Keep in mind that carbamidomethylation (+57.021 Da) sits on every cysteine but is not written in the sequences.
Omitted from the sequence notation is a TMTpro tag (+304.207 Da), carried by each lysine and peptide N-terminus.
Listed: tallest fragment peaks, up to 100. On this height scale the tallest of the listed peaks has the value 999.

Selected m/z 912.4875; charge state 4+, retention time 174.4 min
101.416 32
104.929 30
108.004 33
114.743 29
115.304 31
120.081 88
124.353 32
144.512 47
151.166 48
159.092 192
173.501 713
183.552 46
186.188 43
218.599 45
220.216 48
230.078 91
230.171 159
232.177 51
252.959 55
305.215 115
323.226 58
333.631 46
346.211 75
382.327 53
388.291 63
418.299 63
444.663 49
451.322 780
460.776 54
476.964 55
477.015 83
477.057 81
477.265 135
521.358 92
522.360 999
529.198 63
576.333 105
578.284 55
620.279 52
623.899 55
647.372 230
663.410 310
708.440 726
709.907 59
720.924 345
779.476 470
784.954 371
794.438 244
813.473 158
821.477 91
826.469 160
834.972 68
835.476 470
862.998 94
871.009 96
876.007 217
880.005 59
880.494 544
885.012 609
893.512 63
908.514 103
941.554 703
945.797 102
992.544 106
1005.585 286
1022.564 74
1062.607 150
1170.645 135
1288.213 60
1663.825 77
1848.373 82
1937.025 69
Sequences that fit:
#1 GDVAFVKDQTVIQNTDGNNNEAWAK	0.99
PTMs: only the fixed ones; Monoisotopic mass: 3645.9209 Da; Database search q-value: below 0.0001; Species: Bos taurus; Order not fixed by the main ion series: G1-D2, T15-D16, G17-N19
Peak assignments: 120.081 (imm(F)), 159.092 (imm(W)), 305.215 (whole tag), 346.211 (y3-NH3^2), 451.322 (y1), 477.265 (b2), 522.360 (y2), 576.333 (b3), 647.372 (b4), 663.410 (b7^2), 708.440 (y3), 720.924 (b8^2), 779.476 (y4), 784.954 (b9^2), 794.438 (b5), 826.469 (b10-H2O^2), 835.476 (b10^2), 876.007 (b11-H2O^2), 885.012 (b11^2), 893.512 (b6), 908.514 (y5), 941.554 (b12^2), 1005.585 (b13^2), 1022.564 (y6), 1062.607 (b14^2), 1170.645 (b16^2)

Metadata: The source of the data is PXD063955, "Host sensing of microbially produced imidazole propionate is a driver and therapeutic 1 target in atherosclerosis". Taxon: Mus musculus. The digest was prepared with trypsin. The instrument was Orbitrap Fusion, and the fragmentation method was HCD.